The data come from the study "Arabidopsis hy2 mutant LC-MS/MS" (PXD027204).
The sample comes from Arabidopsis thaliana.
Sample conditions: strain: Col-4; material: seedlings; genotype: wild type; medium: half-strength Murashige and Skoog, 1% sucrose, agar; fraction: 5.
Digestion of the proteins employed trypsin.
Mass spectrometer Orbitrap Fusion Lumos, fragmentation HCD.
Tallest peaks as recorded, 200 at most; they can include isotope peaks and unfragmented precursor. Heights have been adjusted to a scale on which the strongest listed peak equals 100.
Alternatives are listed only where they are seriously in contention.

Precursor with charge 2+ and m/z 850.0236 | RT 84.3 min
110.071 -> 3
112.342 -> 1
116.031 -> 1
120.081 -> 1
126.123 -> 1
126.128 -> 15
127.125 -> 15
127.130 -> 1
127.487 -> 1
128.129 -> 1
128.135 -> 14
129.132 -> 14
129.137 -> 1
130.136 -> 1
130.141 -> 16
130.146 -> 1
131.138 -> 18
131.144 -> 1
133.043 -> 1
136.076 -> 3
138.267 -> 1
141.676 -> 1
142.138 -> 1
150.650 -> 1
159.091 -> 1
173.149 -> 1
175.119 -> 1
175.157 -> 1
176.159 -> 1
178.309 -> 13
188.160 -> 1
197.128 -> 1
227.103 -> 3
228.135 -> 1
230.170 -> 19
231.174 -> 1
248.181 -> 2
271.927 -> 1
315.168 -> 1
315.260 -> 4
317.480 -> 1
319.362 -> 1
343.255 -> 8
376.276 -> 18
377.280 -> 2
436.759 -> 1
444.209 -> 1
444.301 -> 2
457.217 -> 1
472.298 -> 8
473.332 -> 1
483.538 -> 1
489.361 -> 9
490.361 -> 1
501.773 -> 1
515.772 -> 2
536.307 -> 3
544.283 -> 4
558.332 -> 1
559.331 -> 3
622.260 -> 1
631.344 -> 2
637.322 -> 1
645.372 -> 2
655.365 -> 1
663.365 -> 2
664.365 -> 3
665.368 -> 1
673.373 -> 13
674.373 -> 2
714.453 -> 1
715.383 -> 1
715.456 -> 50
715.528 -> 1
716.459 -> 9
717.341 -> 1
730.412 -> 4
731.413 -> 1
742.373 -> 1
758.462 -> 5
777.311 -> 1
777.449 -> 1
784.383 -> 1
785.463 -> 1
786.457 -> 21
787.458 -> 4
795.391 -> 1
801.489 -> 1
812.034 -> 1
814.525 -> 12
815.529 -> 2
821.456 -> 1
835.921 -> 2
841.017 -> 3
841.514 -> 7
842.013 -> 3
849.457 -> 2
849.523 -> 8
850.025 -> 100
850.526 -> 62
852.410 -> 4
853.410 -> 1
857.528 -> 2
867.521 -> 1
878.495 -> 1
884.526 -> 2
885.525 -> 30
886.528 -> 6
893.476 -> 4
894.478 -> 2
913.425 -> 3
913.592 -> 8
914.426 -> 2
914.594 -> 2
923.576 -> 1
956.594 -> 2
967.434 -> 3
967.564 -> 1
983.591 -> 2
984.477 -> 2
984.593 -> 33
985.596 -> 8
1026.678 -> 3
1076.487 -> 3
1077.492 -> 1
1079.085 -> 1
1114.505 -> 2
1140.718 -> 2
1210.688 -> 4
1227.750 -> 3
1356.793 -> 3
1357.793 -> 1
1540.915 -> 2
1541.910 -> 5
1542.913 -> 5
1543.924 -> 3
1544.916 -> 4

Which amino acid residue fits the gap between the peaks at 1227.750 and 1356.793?
A gap of 129.043 fits glutamate (E), residue mass 129.043.

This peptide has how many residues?
Number of residues: 11.

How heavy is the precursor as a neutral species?
Applying (m/z − 1.00728) × 2 yields 1698.033 Da.

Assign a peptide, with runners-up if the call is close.
[TMT6plex]-LESNIVVPEIK[TMT6plex] (0.99)

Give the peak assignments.
reporter = 126.123, reporter = 126.128, reporter = 127.125, reporter = 127.130, reporter = 128.129, reporter = 128.135, reporter = 129.132, reporter = 129.137, reporter = 130.136, reporter = 130.141, reporter = 130.146, reporter = 131.138, reporter = 131.144, int VP = 197.128, int PE = 227.103, int NI = 228.135, intact tag = 230.170, intact tag isotope = 231.174, int SNI = 315.168, a1 = 315.260, b1 = 343.255, y1 = 376.276, y1 isotope = 377.280, int ESNI = 444.209, a2 = 444.301, b2 = 472.298, y2 = 489.361, y2 isotope = 490.361, b3 = 559.331, b4-18 = 655.365, b4 = 673.373, b4 isotope = 674.373, y4 = 715.456, y4 isotope = 716.459, a5 = 758.462, b5 = 786.457, b5 isotope = 787.458, y5 = 814.525, y5 isotope = 815.529, prec-18(2+) = 841.017, prec-17(2+) = 841.514, prec-17(2+) isotope = 842.013, prec(2+) = 850.025, prec(2+) isotope = 850.526, a6 = 857.528, b6-18 = 867.521, b6 = 885.525, b6 isotope = 886.528, y6 = 913.592, y6 isotope = 914.594, a7 = 956.594, b7-17 = 967.564, b7 = 984.593, b7 isotope = 985.596, y7 = 1026.678, y8 = 1140.718, b9 = 1210.688, y9 = 1227.750, y10 = 1356.793, y10 isotope = 1357.793

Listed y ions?
y1, y2, y4, y5, y6, y7, y8, y9 and y10.

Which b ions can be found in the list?
b1, b2, b3, b4, b5, b6, b7 and b9.